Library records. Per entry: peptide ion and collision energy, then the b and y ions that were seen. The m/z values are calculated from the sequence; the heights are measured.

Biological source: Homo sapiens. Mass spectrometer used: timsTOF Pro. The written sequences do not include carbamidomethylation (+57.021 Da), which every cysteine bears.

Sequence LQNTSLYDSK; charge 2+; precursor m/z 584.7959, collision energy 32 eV
pic 234.14 / 32 <y2> | pic 242.15 / 19 <b2> | pic 349.17 / 100 <y3> | pic 356.19 / 32 <b3>
pic 512.24 / 69 <y4> | pic 625.32 / 77 <y5> | pic 712.35 / 47 <y6> | pic 813.40 / 34 <y7>
pic 927.44 / 52 <y8> | pic 1055.50 / 26 <y9>

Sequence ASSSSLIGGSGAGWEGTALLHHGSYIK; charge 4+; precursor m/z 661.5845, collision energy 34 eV
pic 284.16 / 66 <y5++> | pic 333.14 / 87 <b4> | pic 420.17 / 70 <b5> | pic 421.22 / 97 <y7++>
pic 423.26 / 42 <y3> | pic 533.26 / 54 <b6> | pic 567.31 / 50 <y5> | pic 569.82 / 88 <y10++>
pic 620.35 / 16 <y11++> | pic 646.34 / 46 <b7> | pic 648.86 / 100 <y12++> | pic 704.37 / 43 <y6>
pic 713.38 / 87 <y13++> | pic 760.38 / 30 <b9> | pic 806.42 / 71 <y14++> | pic 834.93 / 37 <y15++>
pic 841.43 / 24 <y7> | pic 870.45 / 40 <y16++> | pic 898.96 / 56 <y17++> | pic 999.50 / 40 <y20++>
pic 1056.04 / 60 <y21++> | pic 1067.60 / 21 <y9>

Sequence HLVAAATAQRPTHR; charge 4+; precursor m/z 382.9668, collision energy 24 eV
pic 251.15 / 51 <b2> | pic 350.22 / 72 <b3> | pic 397.72 / 66 <y6++> | pic 421.26 / 74 <b4>
pic 433.24 / 74 <y7++> | pic 492.29 / 51 <b5> | pic 510.28 / 33 <y4> | pic 519.28 / 100 <y9++>
pic 563.33 / 19 <b6> | pic 865.48 / 23 <y7>

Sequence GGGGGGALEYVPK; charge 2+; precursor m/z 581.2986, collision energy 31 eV
pic 244.17 / 100 <y2> | pic 286.11 / 73 <b5> | pic 343.23 / 50 <y3> | pic 635.34 / 74 <y5>
pic 748.42 / 52 <y6> | pic 876.48 / 57 <y8> | pic 933.50 / 47 <y9> | pic 1047.55 / 47 <y11>

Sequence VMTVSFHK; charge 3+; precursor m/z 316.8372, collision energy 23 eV
pic 284.17 / 100 <y2> | pic 431.24 / 71 <y3> | pic 518.26 / 70 <b5> | pic 518.27 / 93 <y4>
pic 617.34 / 85 <y5> | pic 718.39 / 72 <y6>

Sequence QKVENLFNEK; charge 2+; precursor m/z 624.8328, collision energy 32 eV
pic 390.20 / 69 <y3> | pic 537.27 / 82 <y4> | pic 599.31 / 100 <b5> | pic 764.39 / 55 <y6>
pic 893.44 / 66 <y7> | pic 973.51 / 48 <b8> | pic 992.50 / 62 <y8>